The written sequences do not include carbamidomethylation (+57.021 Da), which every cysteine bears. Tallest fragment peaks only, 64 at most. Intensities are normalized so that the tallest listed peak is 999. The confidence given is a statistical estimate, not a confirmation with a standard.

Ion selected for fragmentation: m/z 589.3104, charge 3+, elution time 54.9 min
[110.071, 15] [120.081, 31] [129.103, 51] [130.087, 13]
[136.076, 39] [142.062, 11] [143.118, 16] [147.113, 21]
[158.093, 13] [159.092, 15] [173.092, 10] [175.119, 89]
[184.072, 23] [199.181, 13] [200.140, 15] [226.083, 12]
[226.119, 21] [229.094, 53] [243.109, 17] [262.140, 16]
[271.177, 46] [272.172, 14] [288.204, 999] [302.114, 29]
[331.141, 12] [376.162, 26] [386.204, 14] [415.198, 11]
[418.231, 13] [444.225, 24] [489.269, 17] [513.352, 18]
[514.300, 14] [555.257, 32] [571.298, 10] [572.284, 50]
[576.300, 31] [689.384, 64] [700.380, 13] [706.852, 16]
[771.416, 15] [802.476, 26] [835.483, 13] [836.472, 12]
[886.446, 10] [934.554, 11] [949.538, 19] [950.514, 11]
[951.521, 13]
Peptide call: PQKPWDKDAWEIPR - 0.90
Mods: none | Mass error: +8.3 ppm | Share of listed intensity explained: 11% | Cleavages seen: 8 of 13 | Taxon: Homo sapiens
Peak assignments:
[110.071, 15] [n/a] [120.081, 31] [n/a] [129.103, 51] [n/a] [130.087, 13] [n/a]
[136.076, 39] [n/a] [142.062, 11] [n/a] [143.118, 16] [n/a] [147.113, 21] [n/a]
[158.093, 13] [y1-NH3] [159.092, 15] [immonium W] [173.092, 10] [n/a] [175.119, 89] [y1]
[184.072, 23] [n/a] [199.181, 13] [n/a] [200.140, 15] [n/a] [226.083, 12] [n/a]
[226.119, 21] [b2] [229.094, 53] [n/a] [243.109, 17] [n/a] [262.140, 16] [n/a]
[271.177, 46] [n/a] [272.172, 14] [y2] [288.204, 999] [n/a] [302.114, 29] [n/a]
[331.141, 12] [n/a] [376.162, 26] [n/a] [386.204, 14] [n/a] [415.198, 11] [n/a]
[418.231, 13] [n/a] [444.225, 24] [n/a] [489.269, 17] [n/a] [513.352, 18] [n/a]
[514.300, 14] [y4] [555.257, 32] [n/a] [571.298, 10] [n/a] [572.284, 50] [n/a]
[576.300, 31] [n/a] [689.384, 64] [n/a] [700.380, 13] [y5] [706.852, 16] [y11^2]
[771.416, 15] [y6] [802.476, 26] [n/a] [835.483, 13] [n/a] [836.472, 12] [n/a]
[886.446, 10] [y7] [934.554, 11] [n/a] [949.538, 19] [n/a] [950.514, 11] [n/a]
[951.521, 13] [n/a]

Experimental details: This sample is of Homo sapiens origin. Recorded for this sample: clinical group: histologically normal; time: adult; material: retina; extract: SDS-PAGE gel protein fractionation; method: gel fractionation, LTQ Orbitrap Elite; fraction: 12. The peptides come from proteins digested with trypsin. Fragmentation was done with HCD.